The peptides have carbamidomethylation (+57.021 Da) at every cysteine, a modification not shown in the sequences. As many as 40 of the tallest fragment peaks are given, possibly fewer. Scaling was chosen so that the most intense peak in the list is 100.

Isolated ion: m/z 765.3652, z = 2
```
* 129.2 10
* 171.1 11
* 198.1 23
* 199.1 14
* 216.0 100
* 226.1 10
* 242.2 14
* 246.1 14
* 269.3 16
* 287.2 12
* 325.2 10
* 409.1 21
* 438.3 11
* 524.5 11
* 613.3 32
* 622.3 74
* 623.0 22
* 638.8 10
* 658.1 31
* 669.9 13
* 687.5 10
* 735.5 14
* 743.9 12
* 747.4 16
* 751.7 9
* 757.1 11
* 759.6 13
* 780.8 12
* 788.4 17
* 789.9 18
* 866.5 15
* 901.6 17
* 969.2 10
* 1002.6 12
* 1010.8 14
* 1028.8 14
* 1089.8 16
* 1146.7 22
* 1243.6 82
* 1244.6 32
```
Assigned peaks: 246.1 is y2+ +AR | 409.1 is y3+ +Y | 524.5 is y4+ +D | 687.5 is y5+ +Y | 788.4 is y6+ +T | 901.6 is y7+ +L | 1002.6 is y8+ +T | 1089.8 is y9+ +S | 1146.7 is y10+ +G | 1243.6 is y11+ +P | 622.3 is y11++ | 658.1 is y12++ +A | 216.0 is b2+ +NT | 287.2 is b3+ +A | 613.3 is y11-H2O++ | 198.1 is b2-H2O+ | 269.3 is b3-H2O+ | 1244.6 is y11+ M+1
Proposed peptide: NTAPGSTLTYDYAR
Match confidence: confident
Other possibilities: none
Modifications: none | Formula: C66H100N18O24 | Explained intensity: 66% | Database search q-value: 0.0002

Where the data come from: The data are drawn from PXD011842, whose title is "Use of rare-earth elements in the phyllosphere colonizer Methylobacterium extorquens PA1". Species of origin: Methylorubrum extorquens PA1. Conditions of this sample: strain: PA1; material: bacterial cells. Proteins were proteolysed with trypsin. Acquisition details: instrument Orbitrap Fusion, fragmentation HCD. MS2 resolution: low (0.5 m/z tolerance).